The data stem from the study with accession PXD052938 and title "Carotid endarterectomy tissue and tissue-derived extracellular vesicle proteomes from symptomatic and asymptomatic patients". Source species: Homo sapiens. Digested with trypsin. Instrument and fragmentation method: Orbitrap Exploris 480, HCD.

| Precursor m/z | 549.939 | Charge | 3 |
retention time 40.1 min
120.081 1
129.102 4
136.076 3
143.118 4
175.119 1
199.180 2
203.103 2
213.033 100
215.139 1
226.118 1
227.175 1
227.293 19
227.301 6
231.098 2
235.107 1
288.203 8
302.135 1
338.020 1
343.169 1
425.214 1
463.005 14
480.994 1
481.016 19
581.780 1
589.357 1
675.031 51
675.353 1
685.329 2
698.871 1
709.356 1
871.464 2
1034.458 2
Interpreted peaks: 175.119 -> y(1) +R, 425.214 -> y(3) +YS, 685.329 -> y(5) +PY, 343.169 -> y(5)++, 1034.458 -> y(8) +N(deam)FS, 581.780 -> y(9)++ +K, 709.356 -> y(12)++ +AAI, 231.098 -> b(2) +TE, 302.135 -> b(3) +A, 203.103 -> a(2), 120.081 -> imm F, 136.076 -> imm Y
Top hit: TEAAIKN(deam)FSPYYSR (very likely)
Mods: deamidation on N7; Calculated mass: 1646.7940 Da; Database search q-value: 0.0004; Protein: Protein Niban 1 (NIBAN1, Q9BZQ8); Location: 21-34